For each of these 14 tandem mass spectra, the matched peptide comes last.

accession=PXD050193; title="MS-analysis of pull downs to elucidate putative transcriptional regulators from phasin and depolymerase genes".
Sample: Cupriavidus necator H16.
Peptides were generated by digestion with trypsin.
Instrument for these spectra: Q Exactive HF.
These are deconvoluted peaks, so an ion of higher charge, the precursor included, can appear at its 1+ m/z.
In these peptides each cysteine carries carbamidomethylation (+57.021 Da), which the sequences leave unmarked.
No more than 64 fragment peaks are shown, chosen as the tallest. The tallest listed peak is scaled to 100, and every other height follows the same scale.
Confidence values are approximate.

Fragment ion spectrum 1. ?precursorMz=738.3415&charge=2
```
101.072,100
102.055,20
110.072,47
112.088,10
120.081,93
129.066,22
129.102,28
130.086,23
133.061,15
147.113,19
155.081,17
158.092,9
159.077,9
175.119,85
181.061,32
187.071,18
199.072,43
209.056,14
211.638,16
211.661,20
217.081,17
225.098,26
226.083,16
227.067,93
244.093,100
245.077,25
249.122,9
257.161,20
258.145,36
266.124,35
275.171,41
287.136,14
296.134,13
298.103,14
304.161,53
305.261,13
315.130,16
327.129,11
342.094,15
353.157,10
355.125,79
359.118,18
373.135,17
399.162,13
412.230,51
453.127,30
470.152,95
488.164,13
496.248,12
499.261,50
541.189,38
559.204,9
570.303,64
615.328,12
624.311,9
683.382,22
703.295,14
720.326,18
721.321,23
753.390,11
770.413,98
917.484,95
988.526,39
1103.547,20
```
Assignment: EDQDAFSLASHQK - almost certain, 99%
Modified residues: none
Molecular formula: C62H94N18O24
Monoisotopic mass: 1474.6688 Da
Precursor error: -0.3 ppm
Bonds covered: 11 of 12
Measured neutral mass: 1474.668 Da
Order not shown by the fragments: E1-D2
Annotation: 147.113 y1 | 275.171 y2 | 412.230 y3 | 499.261 y4 | 570.303 y5 | 683.382 y6 | 770.413 y7 | 917.484 y8 | 988.526 y9 | 1103.547 y10 | 245.077 b2 | 373.135 b3 | 488.164 b4 | 559.204 b5 | 129.102 y1-H2O | 130.086 y1-NH3 | 257.161 y2-H2O | 258.145 y2-NH3 | 753.390 y7-NH3 | 227.067 b2-H2O | 355.125 b3-H2O | 470.152 b4-H2O | 541.189 b5-H2O | 102.055 a1 | 217.081 a2 | 159.077 int AS | 187.071 int DA | 225.098 int SH | 244.093 int DQ | 266.124 int HQ | 296.134 int ASH | 315.130 int QDA | 353.157 int SHQ | 359.118 int DQD | 101.072 Q immonium | 110.072 H immonium | 120.081 F immonium

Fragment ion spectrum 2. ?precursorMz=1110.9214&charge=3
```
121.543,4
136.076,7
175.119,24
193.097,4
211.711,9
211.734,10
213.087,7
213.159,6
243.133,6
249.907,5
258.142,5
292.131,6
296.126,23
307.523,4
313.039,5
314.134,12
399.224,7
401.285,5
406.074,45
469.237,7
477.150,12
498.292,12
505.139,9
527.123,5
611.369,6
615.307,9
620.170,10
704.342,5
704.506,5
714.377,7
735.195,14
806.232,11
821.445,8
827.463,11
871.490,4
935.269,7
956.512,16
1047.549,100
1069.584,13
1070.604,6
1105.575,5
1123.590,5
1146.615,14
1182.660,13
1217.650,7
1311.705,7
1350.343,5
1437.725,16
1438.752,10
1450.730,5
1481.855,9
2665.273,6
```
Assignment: VLEGVIAEGATTINLPDTVGYAVPEGYAELIR - highly likely, 90%
Modified residues: none
Molecular formula: C150H240N36O49
Monoisotopic mass: 3329.7395 Da
Precursor error: +0.9 ppm
Bonds covered: 11 of 31
Protein match: 2-isopropylmalate synthase (leuA, Q0KCT8)
Position in protein: 154-185
Taxon: Cupriavidus necator
Measured neutral mass: 3329.742 Da
Order not shown by the fragments: V1-L2, E3-G4, A7-V19, G20-Y21, P24-E25, G26-E29
Annotation: 175.119 y1 | 401.285 y3 | 821.445 y7 | 1047.549 y9 | 1146.615 y10 | 1217.650 y11 | 1437.725 y13 | 213.159 b2 | 399.224 b4 | 498.292 b5 | 611.369 b6 | 1123.590 b12-H2O | 258.142 int TVG | 292.131 int GYA | 296.126 int PDT-H2O | 314.134 int PDT | 136.076 Y immonium

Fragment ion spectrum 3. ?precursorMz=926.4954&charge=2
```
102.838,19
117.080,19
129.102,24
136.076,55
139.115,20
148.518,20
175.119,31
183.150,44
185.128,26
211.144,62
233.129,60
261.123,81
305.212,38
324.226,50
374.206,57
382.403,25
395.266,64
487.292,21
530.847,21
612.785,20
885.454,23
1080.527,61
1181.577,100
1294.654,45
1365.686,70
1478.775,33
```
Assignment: YPIIAITGSSGAGTTSVTR - highly likely, 90%
Modified residues: none
Molecular formula: C80H134N22O28
Monoisotopic mass: 1850.9738 Da
Precursor error: +1.3 ppm
Bonds covered: 7 of 18
Protein match: Phosphoribulokinase, plasmid (cfxP, P19924)
Position in protein: 5-23
Taxon: Cupriavidus necator
Measured neutral mass: 1850.976 Da
Order not shown by the fragments: Y1-P2, G8-T18
Annotation: 175.119 y1 | 1080.527 y12 | 1181.577 y13 | 1294.654 y14 | 1365.686 y15 | 1478.775 y16 | 261.123 b2 | 374.206 b3 | 487.292 b4 | 233.129 a2 | 183.150 int PI-CO | 185.128 int IA | 211.144 int PI | 324.226 int PII | 395.266 int PIIA | 136.076 Y immonium

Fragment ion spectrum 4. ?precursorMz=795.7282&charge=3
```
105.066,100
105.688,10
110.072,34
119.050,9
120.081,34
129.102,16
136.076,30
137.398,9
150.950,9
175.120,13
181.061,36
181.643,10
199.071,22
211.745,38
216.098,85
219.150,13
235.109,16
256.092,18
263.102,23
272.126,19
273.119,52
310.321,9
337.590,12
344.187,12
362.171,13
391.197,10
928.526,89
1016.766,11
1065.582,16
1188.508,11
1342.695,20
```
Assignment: SQGVDFVYFGGYHPEMGLLLR - highly likely, 90%
Modified residues: none
Molecular formula: C111H161N27O30S
Monoisotopic mass: 2384.1623 Da
Precursor error: +0.2 ppm
Bonds covered: 6 of 20
Protein match: ABC-type transporter, periplasmic component: HAAT family (livK1, Q0K8G3)
Position in protein: 216-236
Taxon: Cupriavidus necator
Measured neutral mass: 2384.163 Da
Order not shown by the fragments: S1-Q2, V4-F9, G10-Y12, P14-L20
Annotation: 175.120 y1 | 928.526 y8 | 1065.582 y9 | 1342.695 y12 | 216.098 b2 | 273.119 b3 | 199.071 b2-NH3 | 256.092 b3-NH3 | 235.109 int DF-CO | 263.102 int DF | 272.126 int GVD | 362.171 int VDF | 110.072 H immonium | 120.081 F immonium | 136.076 Y immonium

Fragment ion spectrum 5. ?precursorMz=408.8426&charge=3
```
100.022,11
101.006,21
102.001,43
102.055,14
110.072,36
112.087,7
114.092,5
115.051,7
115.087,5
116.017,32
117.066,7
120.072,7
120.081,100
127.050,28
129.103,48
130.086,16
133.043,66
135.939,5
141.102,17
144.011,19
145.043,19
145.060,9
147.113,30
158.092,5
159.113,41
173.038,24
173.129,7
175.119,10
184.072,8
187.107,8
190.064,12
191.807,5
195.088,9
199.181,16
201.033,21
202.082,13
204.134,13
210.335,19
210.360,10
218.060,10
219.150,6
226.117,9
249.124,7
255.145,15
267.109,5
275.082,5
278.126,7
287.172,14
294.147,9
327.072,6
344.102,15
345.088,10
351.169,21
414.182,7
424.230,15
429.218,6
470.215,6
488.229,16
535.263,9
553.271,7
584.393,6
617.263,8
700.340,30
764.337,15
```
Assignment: CGGSVFEHGM[Oxidation]K - almost certain, 99%
Modified residues: oxidation on M10
Molecular formula: C50H77N15O17S2
Monoisotopic mass: 1223.5063 Da
Precursor error: -0.3 ppm
Bonds covered: 8 of 10
Protein match: DNA topoisomerase (topB, Q0K5G1)
Position in protein: 736-746
Taxon: Cupriavidus necator
Measured neutral mass: 1223.506 Da
Order not shown by the fragments: C1-G2, S4-V5
Annotation: 147.113 y1 | 294.147 y2 | 351.169 y3 | 488.229 y4 | 617.263 y5 | 764.337 y6 | 218.060 b2 | 275.082 b3 | 129.103 y1-H2O | 130.086 y1-NH3 | 287.172 y3-CH4SO | 424.230 y4-CH4SO | 470.215 y4-H2O | 553.271 y5-CH4SO | 700.340 y6-CH4SO | 344.102 b4-H2O | 133.043 a1 | 190.064 a2 | 184.072 int GGS-H2O | 202.082 int GGS | 102.055 E immonium | 110.072 H immonium | 120.081 F immonium

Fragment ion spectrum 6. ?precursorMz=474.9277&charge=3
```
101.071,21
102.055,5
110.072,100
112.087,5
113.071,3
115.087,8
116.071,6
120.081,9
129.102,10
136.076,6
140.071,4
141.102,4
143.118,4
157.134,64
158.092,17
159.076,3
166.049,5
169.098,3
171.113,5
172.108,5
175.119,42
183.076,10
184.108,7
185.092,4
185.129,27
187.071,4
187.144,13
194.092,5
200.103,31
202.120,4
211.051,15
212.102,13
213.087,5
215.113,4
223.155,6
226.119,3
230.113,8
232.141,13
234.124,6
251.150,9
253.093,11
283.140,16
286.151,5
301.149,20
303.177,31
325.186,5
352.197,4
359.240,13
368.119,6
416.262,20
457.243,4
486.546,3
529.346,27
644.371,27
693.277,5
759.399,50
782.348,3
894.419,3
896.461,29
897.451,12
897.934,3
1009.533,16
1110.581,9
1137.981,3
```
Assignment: IAQTLHDDILAGR - almost certain, 99%
Modified residues: none
Molecular formula: C61H103N19O20
Monoisotopic mass: 1421.7627 Da
Precursor error: -1.0 ppm
Bonds covered: 11 of 12
Protein match: FadR family transcriptional regulator (H16_A1320, Q0KC11)
Position in protein: 14-26
Taxon: Cupriavidus necator
Measured neutral mass: 1421.761 Da
Order not shown by the fragments: I1-A2
Annotation: 175.119 y1 | 232.141 y2 | 303.177 y3 | 416.262 y4 | 529.346 y5 | 644.371 y6 | 759.399 y7 | 896.461 y8 | 1009.533 y9 | 1110.581 y10 | 185.129 b2 | 894.419 b8 | 158.092 y1-NH3 | 215.113 y2-NH3 | 286.151 y3-NH3 | 157.134 a2 | 172.108 int AQ-CO | 200.103 int AQ | 202.120 int QT-CO | 212.102 int QT-H2O | 223.155 int LH-CO | 230.113 int QT | 251.150 int LH | 253.093 int HD | 283.140 int AQT-H2O | 301.149 int AQT | 352.197 int TLH | 368.119 int HDD | 101.071 Q immonium | 110.072 H immonium | 112.087 R-NH3 immonium

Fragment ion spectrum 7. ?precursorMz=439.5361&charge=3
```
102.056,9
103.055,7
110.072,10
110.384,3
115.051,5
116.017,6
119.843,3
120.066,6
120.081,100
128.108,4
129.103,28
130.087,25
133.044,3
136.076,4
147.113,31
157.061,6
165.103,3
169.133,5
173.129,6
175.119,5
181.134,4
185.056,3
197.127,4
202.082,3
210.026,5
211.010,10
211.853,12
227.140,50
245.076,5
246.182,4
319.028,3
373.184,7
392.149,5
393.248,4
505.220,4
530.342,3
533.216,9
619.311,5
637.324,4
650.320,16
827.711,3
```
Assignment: TRDCFEDFVK - almost certain, 99%
Modified residues: only the fixed ones
Molecular formula: C57H85N15O19S
Monoisotopic mass: 1315.5867 Da
Precursor error: -0.2 ppm
Bonds covered: 6 of 9
Protein match: UDP-N-acetylmuramate--L-alanine ligase (murC, Q0K6M5)
Position in protein: 374-383
Taxon: Cupriavidus necator
Measured neutral mass: 1315.586 Da
Order not shown by the fragments: T1-D3, E6-D7
Annotation: 147.113 y1 | 246.182 y2 | 393.248 y3 | 197.127 y3²⁺ | 637.324 y5 | 373.184 b3 | 533.216 b4 | 129.103 y1-H2O | 130.087 y1-NH3 | 619.311 y5-H2O | 505.220 a4 | 245.076 int ED | 392.149 int FED | 102.056 E immonium | 120.081 F immonium | 133.044 C(cam) immonium

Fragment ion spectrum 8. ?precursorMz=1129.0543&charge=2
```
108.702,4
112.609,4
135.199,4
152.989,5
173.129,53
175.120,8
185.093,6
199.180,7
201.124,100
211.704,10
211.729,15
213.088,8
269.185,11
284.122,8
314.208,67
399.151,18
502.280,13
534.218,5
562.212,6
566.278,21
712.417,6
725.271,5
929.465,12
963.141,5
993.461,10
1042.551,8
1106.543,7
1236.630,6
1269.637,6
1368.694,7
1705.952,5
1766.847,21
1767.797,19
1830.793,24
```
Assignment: SILLPDADYYICGPIPFM[Oxidation]R - highly likely, 90%
Modified residues: oxidation on M18
Molecular formula: C104H157N23O29S2
Monoisotopic mass: 2256.0959 Da
Precursor error: -0.8 ppm
Bonds covered: 8 of 18
Protein match: Flavohemoprotein (hmp, P39662)
Position in protein: 357-375
Taxon: Cupriavidus necator
Measured neutral mass: 2256.094 Da
Order not shown by the fragments: S1-I2, P5-Y9, C12-I15, P16-M18
Annotation: 175.120 y1 | 566.278 y4 | 993.461 y8 | 1106.543 y9 | 1269.637 y10 | 1830.793 y15 | 201.124 b2 | 314.208 b3 | 502.280 y4-CH4SO | 712.417 y6-CH4SO | 929.465 y8-CH4SO | 1042.551 y9-CH4SO | 173.129 a2 | 185.093 int PD-CO | 213.088 int PD | 284.122 int PDA | 399.151 int PDAD | 562.212 int PDADY

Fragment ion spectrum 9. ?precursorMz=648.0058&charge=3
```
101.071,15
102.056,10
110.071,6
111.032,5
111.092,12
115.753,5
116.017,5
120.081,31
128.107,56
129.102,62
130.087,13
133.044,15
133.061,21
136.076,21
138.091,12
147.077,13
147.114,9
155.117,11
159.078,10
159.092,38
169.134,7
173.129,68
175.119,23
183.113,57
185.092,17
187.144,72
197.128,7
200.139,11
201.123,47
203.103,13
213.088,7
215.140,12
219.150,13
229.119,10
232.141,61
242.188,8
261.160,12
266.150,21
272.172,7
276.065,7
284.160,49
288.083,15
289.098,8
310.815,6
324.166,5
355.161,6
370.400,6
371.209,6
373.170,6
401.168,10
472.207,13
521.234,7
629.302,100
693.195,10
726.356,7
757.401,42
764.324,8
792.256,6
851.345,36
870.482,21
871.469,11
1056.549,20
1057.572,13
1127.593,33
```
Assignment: VTTIGDDIAWIKPGQDGR - highly likely, 90%
Modified residues: none
Molecular formula: C85H136N24O28
Monoisotopic mass: 1940.9956 Da
Precursor error: -0.0 ppm
Bonds covered: 7 of 17
Protein match: Phosphoenolpyruvate carboxykinase [GTP] (pepck, Q0K5F4)
Position in protein: 296-313
Taxon: Cupriavidus necator
Measured neutral mass: 1940.996 Da
Order not shown by the fragments: V1-T2, T3-I8, A9-W10, P13-D16
Annotation: 175.119 y1 | 232.141 y2 | 629.302 y6 | 757.401 y7 | 870.482 y8 | 1127.593 y10 | 201.123 b2 | 183.113 b2-H2O | 284.160 b3-H2O | 173.129 a2 | 185.092 int TT-H2O | 187.144 int TI-CO | 197.128 int TI-H2O | 203.103 int TT | 215.140 int TI | 229.119 int DI | 242.188 int IK | 288.083 int GDD | 371.209 int IAW | 401.168 int IGDD | 101.071 Q immonium | 159.092 W immonium

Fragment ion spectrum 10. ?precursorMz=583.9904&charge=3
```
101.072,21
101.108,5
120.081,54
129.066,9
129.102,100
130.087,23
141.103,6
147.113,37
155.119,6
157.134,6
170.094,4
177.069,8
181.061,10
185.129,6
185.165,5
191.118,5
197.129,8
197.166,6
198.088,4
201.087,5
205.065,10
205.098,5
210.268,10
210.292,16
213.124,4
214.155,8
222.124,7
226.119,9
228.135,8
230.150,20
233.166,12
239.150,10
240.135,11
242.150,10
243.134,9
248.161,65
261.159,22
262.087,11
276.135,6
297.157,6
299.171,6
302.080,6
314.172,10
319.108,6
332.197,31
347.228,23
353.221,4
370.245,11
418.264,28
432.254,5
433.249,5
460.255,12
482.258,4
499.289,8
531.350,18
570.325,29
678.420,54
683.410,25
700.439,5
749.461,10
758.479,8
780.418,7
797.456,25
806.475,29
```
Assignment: KQIEALNM[Oxidation]GAFLAVTK - almost certain, 99%
Modified residues: oxidation on M8
Molecular formula: C78H132N20O23S
Monoisotopic mass: 1748.9495 Da
Precursor error: -0.1 ppm
Bonds covered: 13 of 15
Protein match: Probable cytosol aminopeptidase (pepA, Q0K7F5)
Position in protein: 241-256
Taxon: Cupriavidus necator
Measured neutral mass: 1748.949 Da
Order not shown by the fragments: K1-I3
Annotation: 147.113 y1 | 248.161 y2 | 347.228 y3 | 418.264 y4 | 531.350 y5 | 678.420 y6 | 749.461 y7 | 806.475 y8 | 370.245 b3 | 499.289 b4 | 570.325 b5 | 683.410 b6 | 797.456 b7 | 129.102 y1-H2O | 130.087 y1-NH3 | 230.150 y2-H2O | 239.150 b2-H2O | 240.135 b2-NH3 | 120.081 b2-H2O²⁺ | 353.221 b3-NH3 | 482.258 b4-NH3 | 101.108 a1 | 129.066 int GA | 157.134 int AL-CO | 177.069 int M[Oxidation]G-CO | 185.129 int AL | 201.087 int EA | 205.065 int M[Oxidation]G | 214.155 int QI-CO | 228.135 int LN | 233.166 int FL-CO | 242.150 int QI | 243.134 int IE | 261.159 int FL | 262.087 int NM[Oxidation] | 276.135 int GAF | 299.171 int ALN | 314.172 int IEA | 319.108 int NM[Oxidation]G | 332.197 int AFL | 101.072 Q immonium

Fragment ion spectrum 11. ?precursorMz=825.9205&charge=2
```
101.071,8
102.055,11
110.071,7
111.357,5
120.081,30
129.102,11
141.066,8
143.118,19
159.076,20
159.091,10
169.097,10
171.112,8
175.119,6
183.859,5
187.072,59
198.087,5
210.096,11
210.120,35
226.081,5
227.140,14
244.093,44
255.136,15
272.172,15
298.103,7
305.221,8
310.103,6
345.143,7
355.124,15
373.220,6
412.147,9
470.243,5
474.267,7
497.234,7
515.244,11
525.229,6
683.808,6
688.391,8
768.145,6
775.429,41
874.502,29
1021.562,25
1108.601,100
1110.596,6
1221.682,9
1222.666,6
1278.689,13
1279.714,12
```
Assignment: GEGEGISFVSTLTTPR - almost certain, 99%
Modified residues: none
Molecular formula: C71H115N19O26
Monoisotopic mass: 1649.8261 Da
Precursor error: +0.2 ppm
Bonds covered: 12 of 15
Protein match: Cytochrome c oxidase subunit 2 (ctaC, Q0KES8)
Position in protein: 149-164
Taxon: Cupriavidus necator
Measured neutral mass: 1649.826 Da
Order not shown by the fragments: G1-E2, E4-G5, T11-L12
Annotation: 175.119 y1 | 272.172 y2 | 373.220 y3 | 474.267 y4 | 688.391 y6 | 775.429 y7 | 874.502 y8 | 1021.562 y9 | 1108.601 y10 | 1221.682 y11 | 187.072 b2 | 244.093 b3 | 226.081 b3-H2O | 355.124 b4-H2O | 412.147 b5-H2O | 525.229 b6-H2O | 159.076 a2 | 143.118 int GI-CO | 171.112 int GI | 102.055 E immonium | 120.081 F immonium

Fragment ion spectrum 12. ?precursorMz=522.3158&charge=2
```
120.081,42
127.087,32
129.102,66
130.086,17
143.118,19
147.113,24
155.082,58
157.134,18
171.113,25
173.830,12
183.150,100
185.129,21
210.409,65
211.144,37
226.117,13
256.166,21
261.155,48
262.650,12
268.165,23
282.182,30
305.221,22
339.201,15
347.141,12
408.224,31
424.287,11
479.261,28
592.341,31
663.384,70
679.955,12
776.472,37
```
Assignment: IGPLALAFNK - almost certain, 99%
Modified residues: none
Molecular formula: C50H82N12O12
Monoisotopic mass: 1042.6175 Da
Precursor error: -0.4 ppm
Bonds covered: 8 of 9
Protein match: Transcriptional regulator, XRE-family (H16_A0222, Q0KF47)
Position in protein: 53-62
Taxon: Cupriavidus necator
Measured neutral mass: 1042.617 Da
Order not shown by the fragments: I1-G2
Annotation: 147.113 y1 | 261.155 y2 | 408.224 y3 | 479.261 y4 | 592.341 y5 | 663.384 y6 | 776.472 y7 | 171.113 b2 | 268.165 b3 | 129.102 y1-H2O | 130.086 y1-NH3 | 143.118 a2 | 127.087 int GP-CO | 155.082 int GP | 157.134 int LA-CO | 183.150 int PL-CO | 185.129 int LA | 211.144 int PL | 256.166 int ALA | 282.182 int PLA | 339.201 int GPLA | 120.081 F immonium

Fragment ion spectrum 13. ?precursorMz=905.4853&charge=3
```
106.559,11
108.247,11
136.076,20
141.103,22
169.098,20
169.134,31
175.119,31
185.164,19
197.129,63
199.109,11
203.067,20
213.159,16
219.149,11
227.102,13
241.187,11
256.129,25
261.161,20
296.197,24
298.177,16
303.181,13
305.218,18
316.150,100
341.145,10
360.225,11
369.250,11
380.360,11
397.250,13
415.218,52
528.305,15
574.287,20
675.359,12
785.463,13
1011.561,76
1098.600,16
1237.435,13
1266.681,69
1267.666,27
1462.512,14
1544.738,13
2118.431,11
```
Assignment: SDLVIFVTPVVYDPASPENAALLQR - highly likely, 90%
Modified residues: none
Molecular formula: C124H196N30O38
Monoisotopic mass: 2713.4327 Da
Precursor error: +0.5 ppm
Bonds covered: 11 of 24
Measured neutral mass: 2713.434 Da
Order not shown by the fragments: S1-D2, V7-D13, P14-A15, P17-E18, N19-L23
Annotation: 175.119 y1 | 303.181 y2 | 785.463 y7 | 1011.561 y9 | 1098.600 y10 | 1266.681 y12 | 203.067 b2 | 316.150 b3 | 415.218 b4 | 528.305 b5 | 675.359 b6 | 141.103 int PA-CO | 169.098 int PA | 169.134 int PV-CO | 185.164 int LV-CO | 197.129 int PV | 199.109 int TP | 213.159 int LV | 227.102 int PE | 256.129 int PAS | 261.161 int IF | 296.197 int PVV | 298.177 int VTP | 341.145 int PEN | 360.225 int VIF | 369.250 int AALL | 574.287 int PVVYD | 136.076 Y immonium

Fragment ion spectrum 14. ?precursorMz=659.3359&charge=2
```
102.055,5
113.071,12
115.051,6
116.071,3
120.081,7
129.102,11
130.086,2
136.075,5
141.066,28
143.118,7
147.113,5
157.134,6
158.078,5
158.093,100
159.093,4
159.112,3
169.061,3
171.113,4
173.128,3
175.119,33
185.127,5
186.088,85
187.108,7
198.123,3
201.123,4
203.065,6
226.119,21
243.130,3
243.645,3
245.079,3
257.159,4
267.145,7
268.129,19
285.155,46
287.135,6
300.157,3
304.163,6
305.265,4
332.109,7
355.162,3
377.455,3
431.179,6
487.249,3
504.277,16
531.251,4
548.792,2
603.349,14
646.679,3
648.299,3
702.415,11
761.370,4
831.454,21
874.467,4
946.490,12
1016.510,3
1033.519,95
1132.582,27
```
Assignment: NAVSDEVVSIER - almost certain, 99%
Modified residues: none
Molecular formula: C54H92N16O22
Monoisotopic mass: 1316.6572 Da
Precursor error: +0.0 ppm
Bonds covered: 9 of 11
Protein match: Dioxygenase related to 2-nitropropane dioxygenase (H16_B0757, Q0K370)
Position in protein: 241-252
Taxon: Cupriavidus necator
Measured neutral mass: 1316.657 Da
Order not shown by the fragments: N1-A2, S9-I10
Annotation: 175.119 y1 | 304.163 y2 | 504.277 y4 | 603.349 y5 | 702.415 y6 | 831.454 y7 | 946.490 y8 | 1033.519 y9 | 1132.582 y10 | 186.088 b2 | 285.155 b3 | 287.135 y2-NH3 | 487.249 y4-NH3 | 169.061 b2-NH3 | 267.145 b3-H2O | 268.129 b3-NH3 | 355.162 b4-NH3 | 158.093 a2 | 257.159 a3 | 143.118 int AV-CO | 159.112 int VS-CO | 171.113 int AV | 173.128 int SI-CO | 187.108 int VS | 201.123 int SI | 203.065 int SD | 245.079 int DE | 332.109 int SDE | 431.179 int VSDE | 102.055 E immonium